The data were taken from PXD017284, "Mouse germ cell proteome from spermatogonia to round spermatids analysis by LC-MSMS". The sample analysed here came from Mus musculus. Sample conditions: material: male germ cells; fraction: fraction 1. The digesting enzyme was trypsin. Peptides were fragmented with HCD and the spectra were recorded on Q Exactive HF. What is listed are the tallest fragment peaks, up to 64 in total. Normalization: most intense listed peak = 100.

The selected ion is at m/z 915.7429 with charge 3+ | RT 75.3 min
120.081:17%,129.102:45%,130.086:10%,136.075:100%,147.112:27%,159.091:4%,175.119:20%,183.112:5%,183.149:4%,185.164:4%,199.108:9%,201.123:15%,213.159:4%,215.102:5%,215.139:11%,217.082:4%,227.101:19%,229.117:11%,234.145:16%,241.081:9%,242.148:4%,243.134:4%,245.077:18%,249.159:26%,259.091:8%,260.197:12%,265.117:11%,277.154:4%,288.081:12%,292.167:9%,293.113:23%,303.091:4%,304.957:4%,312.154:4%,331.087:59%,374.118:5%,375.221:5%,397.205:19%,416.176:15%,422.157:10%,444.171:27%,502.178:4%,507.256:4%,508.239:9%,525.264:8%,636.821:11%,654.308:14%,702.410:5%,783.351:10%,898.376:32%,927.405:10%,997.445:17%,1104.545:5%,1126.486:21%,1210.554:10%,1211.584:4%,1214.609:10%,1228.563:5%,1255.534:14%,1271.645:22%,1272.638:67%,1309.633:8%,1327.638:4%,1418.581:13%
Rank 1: YKYEVEDLTSVYEEVDEEQYSK
Est. probability: 0.99
Precursor mass error: -5.8 ppm
Explained intensity: 47%
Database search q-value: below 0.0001
Source protein: DNA polymerase alpha catalytic subunit (Pola1, P33609)
Organism: Mus musculus
Residues the ladder does not order: Y1-K2, Y3-D7, L8-S10
Fragment matches:
y1-H2O	129.102
y1-NH3	130.086
Y immonium	136.075
y1	147.112
y3^2	199.108
y2	234.145
b2	292.167
internal DEE	374.118
y3	397.205
internal YEE	422.157
internal DEEQ	502.178
y4-H2O	507.256
y4-NH3	508.239
y4	525.264
y5	654.308
y6	783.351
y7	898.376
b7	927.405
y8	997.445
y9	1126.486
b10-H2O	1210.554
b10	1228.563
y10	1255.534
b11-H2O	1309.633
b11	1327.638
y11	1418.581